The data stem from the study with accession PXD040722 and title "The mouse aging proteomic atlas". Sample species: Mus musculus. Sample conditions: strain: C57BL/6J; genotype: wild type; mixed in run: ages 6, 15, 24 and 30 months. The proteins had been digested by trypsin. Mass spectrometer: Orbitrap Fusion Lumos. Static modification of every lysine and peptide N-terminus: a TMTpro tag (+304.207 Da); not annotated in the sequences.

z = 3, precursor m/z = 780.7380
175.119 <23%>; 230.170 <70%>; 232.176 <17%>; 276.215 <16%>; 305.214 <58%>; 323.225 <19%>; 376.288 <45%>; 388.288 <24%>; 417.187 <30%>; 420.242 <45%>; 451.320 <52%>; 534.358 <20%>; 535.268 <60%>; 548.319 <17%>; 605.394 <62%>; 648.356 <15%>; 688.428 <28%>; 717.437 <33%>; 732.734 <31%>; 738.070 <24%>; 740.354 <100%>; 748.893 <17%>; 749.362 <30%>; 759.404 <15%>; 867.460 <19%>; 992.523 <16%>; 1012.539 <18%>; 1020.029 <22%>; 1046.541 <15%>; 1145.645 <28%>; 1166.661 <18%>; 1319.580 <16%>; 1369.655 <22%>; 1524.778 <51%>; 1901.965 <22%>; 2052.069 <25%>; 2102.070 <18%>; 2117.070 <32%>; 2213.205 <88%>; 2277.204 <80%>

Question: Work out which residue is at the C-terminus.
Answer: Lysine, K.

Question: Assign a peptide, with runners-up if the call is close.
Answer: DDQKAENDM[Oxidation]AM[Oxidation]K, 99%

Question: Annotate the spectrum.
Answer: y1 451.320, b1 420.242, b2 535.268, b4++ 548.319, b5 1166.661, b6++ 648.356, b8 1524.778, y2-CH4SO 534.358, y3-CH4SO 605.394, y5-CH4SO 867.460, precursor-CH4SO+++ 759.404, whole tag 305.214

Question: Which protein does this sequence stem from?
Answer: Calmodulin-regulated spectrin-associated protein 2 (Camsap2, Q8C1B1), residues 1139 to 1150.